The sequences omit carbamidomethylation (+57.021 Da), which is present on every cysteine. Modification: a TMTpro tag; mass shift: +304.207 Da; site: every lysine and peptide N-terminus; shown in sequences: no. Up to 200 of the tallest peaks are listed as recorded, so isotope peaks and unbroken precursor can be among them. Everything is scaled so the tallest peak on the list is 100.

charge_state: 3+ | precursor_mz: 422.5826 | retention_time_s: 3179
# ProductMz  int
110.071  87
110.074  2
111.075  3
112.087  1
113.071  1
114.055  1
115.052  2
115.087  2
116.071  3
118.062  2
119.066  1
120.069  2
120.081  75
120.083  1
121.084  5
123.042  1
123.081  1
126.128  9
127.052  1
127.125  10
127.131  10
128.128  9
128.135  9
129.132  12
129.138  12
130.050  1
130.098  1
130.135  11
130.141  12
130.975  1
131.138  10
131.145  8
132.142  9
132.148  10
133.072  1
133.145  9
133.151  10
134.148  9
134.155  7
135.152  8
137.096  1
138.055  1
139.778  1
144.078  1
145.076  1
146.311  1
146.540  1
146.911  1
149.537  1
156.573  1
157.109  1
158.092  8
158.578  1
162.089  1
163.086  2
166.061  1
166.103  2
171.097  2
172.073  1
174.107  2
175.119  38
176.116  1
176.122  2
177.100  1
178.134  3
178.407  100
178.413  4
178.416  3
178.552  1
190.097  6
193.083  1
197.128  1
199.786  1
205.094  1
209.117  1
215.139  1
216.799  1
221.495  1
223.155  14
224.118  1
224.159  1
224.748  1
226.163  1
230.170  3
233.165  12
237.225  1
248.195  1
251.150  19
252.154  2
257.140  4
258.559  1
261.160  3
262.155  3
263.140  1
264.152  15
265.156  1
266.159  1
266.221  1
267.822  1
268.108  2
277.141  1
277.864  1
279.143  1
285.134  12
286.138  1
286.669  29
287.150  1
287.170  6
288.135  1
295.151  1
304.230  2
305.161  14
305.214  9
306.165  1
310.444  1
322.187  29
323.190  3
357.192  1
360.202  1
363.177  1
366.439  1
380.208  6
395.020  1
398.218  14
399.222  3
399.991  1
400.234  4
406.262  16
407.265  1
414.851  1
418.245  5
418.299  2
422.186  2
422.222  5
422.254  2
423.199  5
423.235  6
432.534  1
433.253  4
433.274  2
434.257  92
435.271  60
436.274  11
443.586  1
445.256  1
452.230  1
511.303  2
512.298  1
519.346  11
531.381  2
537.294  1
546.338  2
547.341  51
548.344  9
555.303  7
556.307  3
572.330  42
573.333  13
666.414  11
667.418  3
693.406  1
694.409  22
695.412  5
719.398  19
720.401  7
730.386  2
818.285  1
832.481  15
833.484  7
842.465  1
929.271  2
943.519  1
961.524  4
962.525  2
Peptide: ELFHLFR, probability 99%
Modified residues: only the fixed ones
Elemental formula: C55[13C]7H93N13[15N]2O13
Calculated mass: 1264.7253 Da
Precursor error: +0.5 ppm
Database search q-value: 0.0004
Source protein: Protein MMS22-like (MMS22L, Q6ZRQ5)
Protein positions: 91-97
Neutral mass: 1264.726 Da
Peak identities: y1 at 175.119, y2 at 322.187, y3 at 435.271, y4 at 572.330, y4 2+ at 286.669, y5 at 719.398, y5 2+ at 360.202, y6 at 832.481, b1 at 434.257, b2 at 547.341, b3 at 694.409, y1-H2O at 157.109, y1-NH3 at 158.092, y2-NH3 at 305.161, y3-NH3 at 418.245, y4-NH3 at 555.303, a1 at 406.262, a2 at 519.346, a3 at 666.414, int. HL-CO at 223.155, int. LF-CO at 233.165, int. HL at 251.150, int. FH-CO at 257.140, int. LF at 261.160, int. FH at 285.134, int. LFH at 398.218, int. LFHL at 511.303, imm H at 110.071, imm R-NH3 at 112.087, imm F at 120.081, intact tag at 305.214, tag reporter at 126.128, tag reporter at 127.125, tag reporter at 127.131, tag reporter at 128.128, tag reporter at 128.135, tag reporter at 129.132, tag reporter at 129.138, tag reporter at 130.135, tag reporter at 130.141, tag reporter at 131.138, tag reporter at 131.145, tag reporter at 132.142, tag reporter at 132.148, tag reporter at 133.145, tag reporter at 133.151, tag reporter at 134.148, tag reporter at 134.155, tag reporter at 135.152, imm H isotope at 111.075, imm F isotope at 121.084, y1 isotope at 176.122, int. HL-CO isotope at 224.159, int. HL isotope at 252.154, int. FH isotope at 286.138, y4 2+ isotope at 287.170, y2-NH3 isotope at 306.165, y2 isotope at 323.190, int. LFH isotope at 399.222, a1 isotope at 407.265, y3 isotope at 436.274, b2 isotope at 548.344, y4-NH3 isotope at 556.307, y4 isotope at 573.333, a3 isotope at 667.418, b3 isotope at 695.412, y5 isotope at 720.401, y6 isotope at 833.484

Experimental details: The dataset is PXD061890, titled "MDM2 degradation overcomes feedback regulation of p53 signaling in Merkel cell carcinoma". Taxon: Homo sapiens. The protease used was trypsin. Mass spectrometer: Orbitrap Fusion Lumos. Fragmentation method: HCD.